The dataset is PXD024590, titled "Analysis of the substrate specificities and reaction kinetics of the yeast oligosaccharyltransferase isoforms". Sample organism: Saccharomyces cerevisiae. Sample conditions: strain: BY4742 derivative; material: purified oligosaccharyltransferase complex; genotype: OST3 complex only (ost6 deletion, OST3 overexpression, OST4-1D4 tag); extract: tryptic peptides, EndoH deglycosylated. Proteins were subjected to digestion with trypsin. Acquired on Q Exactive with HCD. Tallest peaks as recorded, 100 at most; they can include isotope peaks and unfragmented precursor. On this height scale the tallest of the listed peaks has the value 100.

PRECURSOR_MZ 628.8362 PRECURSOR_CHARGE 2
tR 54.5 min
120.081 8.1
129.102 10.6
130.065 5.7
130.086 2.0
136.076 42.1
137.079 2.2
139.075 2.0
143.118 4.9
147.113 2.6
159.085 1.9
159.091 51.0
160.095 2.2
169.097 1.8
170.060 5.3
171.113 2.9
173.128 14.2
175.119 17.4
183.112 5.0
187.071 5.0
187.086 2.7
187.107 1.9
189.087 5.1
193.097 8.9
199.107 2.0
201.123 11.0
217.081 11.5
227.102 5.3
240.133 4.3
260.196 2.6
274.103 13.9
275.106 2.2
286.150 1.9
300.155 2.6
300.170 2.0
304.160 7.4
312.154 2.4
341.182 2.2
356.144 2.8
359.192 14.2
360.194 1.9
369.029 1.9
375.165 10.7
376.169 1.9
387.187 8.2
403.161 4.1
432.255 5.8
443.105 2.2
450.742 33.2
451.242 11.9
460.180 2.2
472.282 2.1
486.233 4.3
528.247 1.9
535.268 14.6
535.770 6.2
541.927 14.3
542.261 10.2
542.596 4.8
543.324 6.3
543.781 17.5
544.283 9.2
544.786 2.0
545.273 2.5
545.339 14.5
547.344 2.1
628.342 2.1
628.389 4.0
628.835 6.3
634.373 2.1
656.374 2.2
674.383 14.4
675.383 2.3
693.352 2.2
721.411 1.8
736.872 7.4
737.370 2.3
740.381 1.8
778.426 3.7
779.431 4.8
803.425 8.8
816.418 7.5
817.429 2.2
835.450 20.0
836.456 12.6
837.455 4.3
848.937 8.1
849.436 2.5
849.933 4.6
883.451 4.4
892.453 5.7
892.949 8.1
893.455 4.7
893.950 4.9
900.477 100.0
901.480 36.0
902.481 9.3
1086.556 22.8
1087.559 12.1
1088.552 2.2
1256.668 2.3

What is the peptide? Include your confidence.
GIWPEEIKER [0.99]

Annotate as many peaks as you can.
{"175.119": "y1+", "304.160": "y2+", "432.255": "y3+", "545.339": "y4+", "674.383": "y5+", "803.425": "y6+", "900.477": "y7+", "450.742": "y7++", "1086.556": "y8+", "543.781": "y8++", "171.113": "b2+", "286.150": "y2-H2O+", "656.374": "y5-H2O+", "883.451": "y7-NH3+", "535.268": "y8-NH3++", "143.118": "a2+", "628.835": "parent++", "1256.668": "parent+", "199.107": "internal-PE-CO", "227.102": "internal-PE", "300.170": "internal-IW", "356.144": "internal-PEE", "159.091": "immonium W", "160.095": "immonium W isotope", "451.242": "y7++ isotope", "535.770": "y8-NH3++ isotope", "544.283": "y8++ isotope", "544.786": "y8++ 2nd isotope", "675.383": "y5+ isotope", "901.480": "y7+ isotope", "902.481": "y7+ 2nd isotope", "1087.559": "y8+ isotope"}